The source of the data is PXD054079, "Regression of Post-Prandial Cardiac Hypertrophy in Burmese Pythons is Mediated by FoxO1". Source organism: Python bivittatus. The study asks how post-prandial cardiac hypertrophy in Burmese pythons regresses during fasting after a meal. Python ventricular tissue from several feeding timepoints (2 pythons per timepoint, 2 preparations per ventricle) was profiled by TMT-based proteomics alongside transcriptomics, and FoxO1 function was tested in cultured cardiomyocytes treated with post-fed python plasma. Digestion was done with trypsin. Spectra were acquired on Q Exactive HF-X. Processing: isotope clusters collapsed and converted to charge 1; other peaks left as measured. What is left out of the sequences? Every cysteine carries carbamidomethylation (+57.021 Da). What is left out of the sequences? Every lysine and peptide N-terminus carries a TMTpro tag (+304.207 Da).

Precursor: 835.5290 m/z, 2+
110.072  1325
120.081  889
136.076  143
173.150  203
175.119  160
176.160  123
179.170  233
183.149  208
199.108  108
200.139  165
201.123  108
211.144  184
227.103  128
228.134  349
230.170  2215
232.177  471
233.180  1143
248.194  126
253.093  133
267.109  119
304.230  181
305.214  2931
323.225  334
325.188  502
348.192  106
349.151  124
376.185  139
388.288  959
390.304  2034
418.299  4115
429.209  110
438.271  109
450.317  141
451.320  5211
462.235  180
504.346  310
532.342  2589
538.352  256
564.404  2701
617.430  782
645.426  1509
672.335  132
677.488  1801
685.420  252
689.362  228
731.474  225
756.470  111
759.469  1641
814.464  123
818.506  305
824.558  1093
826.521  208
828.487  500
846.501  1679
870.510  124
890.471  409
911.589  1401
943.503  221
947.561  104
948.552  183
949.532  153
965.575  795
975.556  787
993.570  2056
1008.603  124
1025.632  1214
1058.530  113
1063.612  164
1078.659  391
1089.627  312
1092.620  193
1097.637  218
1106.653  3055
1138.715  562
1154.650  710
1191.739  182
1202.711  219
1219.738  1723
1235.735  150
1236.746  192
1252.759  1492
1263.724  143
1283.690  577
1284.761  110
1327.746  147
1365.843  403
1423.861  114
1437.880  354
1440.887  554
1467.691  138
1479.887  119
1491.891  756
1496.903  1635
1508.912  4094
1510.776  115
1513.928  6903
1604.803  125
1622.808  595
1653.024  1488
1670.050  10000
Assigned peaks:
ion	m/z
y1	451.320
y2	564.404
y3	677.488
y4	824.558
y5	911.589
y6	1025.632
y7	1138.715
y8	1252.759
b1	418.299
b2	532.342
b3	645.426
b4	759.469
b5	846.501
b6	993.570
b7	1106.653
b8	1219.738
y6-17	1008.603
y8-17	1235.735
b5-18	828.487
b6-18	975.556
b7-17	1089.627
b8-17	1202.711
a1	390.304
a2	504.346
a3	617.430
a4	731.474
a5	818.506
a6	965.575
a7	1078.659
a8	1191.739
precursor-18^2	826.521
precursor	1670.050
internal NL-28	200.139
internal NL	228.134
internal SFL	348.192
internal NSF	349.151
internal NLNS	429.209
internal LNSF	462.235
imm F	120.081
intact tag	305.214
y8-17 isotope	1236.746
Suggested sequence: INLNSFLLK (prob. 0.99)
Molecular formula: C66[13C]14H134N14[15N]4O19
Calculated monoisotopic mass: 1669.0424 Da
Precursor mass error: +0.6 ppm
Intensity explained: 64%
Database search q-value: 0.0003
Residues the ladder does not order: none